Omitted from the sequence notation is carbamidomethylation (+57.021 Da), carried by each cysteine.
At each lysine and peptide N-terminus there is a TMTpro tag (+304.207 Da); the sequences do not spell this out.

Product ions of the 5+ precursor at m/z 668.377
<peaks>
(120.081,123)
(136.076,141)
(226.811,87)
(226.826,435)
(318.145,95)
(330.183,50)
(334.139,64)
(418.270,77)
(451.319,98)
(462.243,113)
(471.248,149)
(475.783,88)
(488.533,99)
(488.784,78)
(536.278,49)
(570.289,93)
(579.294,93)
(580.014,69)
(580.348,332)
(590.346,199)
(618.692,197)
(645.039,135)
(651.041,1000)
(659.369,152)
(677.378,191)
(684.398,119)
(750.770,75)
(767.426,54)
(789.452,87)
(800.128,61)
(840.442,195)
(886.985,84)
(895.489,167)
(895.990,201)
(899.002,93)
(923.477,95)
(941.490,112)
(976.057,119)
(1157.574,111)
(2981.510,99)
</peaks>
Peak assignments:
- y(1), 451.319
- y(4)++, 418.270
- y(5)++, 475.783
- y(10)+++, 580.348
- y(11)+++, 618.692
- y(12)++, 976.057
- y(12)+++, 651.041
- y(15)+++, 750.770
- b(3), 590.346
- b(4), 677.378
- b(5), 840.442
- b(6), 941.490
- b(4)-H2O, 659.369
- b(6)-H2O, 923.477
- b(8)-H2O, 1157.574
- imm. F, 120.081
- imm. Y, 136.076
Rank 1: DGISYTFSIVPN(+0.98)ALGKDDEVRK
Confidence in the match: more likely than not
Next best: DGISYTFSIVPNALGKDDEVRK with an M+1 precursor (less likely)
Observed mass: 3336.849 Da

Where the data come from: Digestion of the proteins employed trypsin. The spectra were recorded on Orbitrap Fusion Lumos.